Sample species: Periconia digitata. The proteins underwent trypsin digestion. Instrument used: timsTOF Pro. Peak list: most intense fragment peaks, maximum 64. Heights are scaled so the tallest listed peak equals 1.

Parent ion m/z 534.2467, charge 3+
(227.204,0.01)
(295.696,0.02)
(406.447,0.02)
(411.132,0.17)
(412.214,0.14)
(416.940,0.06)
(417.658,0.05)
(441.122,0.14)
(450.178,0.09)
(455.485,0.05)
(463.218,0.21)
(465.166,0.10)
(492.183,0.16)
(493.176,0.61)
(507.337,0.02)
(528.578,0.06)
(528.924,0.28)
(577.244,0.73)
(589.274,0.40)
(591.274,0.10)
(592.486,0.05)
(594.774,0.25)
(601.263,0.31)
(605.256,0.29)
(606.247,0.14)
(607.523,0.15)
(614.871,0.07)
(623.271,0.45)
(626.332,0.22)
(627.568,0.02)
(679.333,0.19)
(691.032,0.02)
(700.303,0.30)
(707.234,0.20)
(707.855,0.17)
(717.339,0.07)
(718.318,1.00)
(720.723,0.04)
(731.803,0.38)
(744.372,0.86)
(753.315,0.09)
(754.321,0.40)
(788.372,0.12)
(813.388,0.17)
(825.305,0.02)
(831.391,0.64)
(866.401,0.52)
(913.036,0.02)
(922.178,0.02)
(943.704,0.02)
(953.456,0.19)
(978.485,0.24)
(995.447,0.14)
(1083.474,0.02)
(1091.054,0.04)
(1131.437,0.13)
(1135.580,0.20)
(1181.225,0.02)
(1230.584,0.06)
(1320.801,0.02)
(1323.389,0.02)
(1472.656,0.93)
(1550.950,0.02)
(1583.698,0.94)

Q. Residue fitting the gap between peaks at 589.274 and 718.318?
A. Taking the difference yields 129.044, in agreement with glutamate (E), residue mass 129.043.

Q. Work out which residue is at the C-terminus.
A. K, that is, lysine.

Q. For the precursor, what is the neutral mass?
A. 1599.718 Da, from (m/z − 1.00728) × 3.

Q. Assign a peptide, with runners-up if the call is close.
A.
1) QDEHLFLEC[+57.0215]QGPK, very strong, 99%

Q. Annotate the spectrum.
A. y6 = 718.318; y12 = 1472.656; y7 = 831.391; b4-NH3 = 493.176; b7-NH3 = 866.401; b5 = 623.271; y5 = 589.274; y6-H2O = 700.303; b5-H2O = 605.256; y8 = 978.485; y11++ = 679.333; y7-H2O = 813.388; b4-H2O = 492.183; y4-NH3 = 412.214; b5-NH3 = 606.247; b8-NH3 = 995.447; b6-NH3 = 753.315; prec-NH3+++ = 528.578

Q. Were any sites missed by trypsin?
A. No site was missed.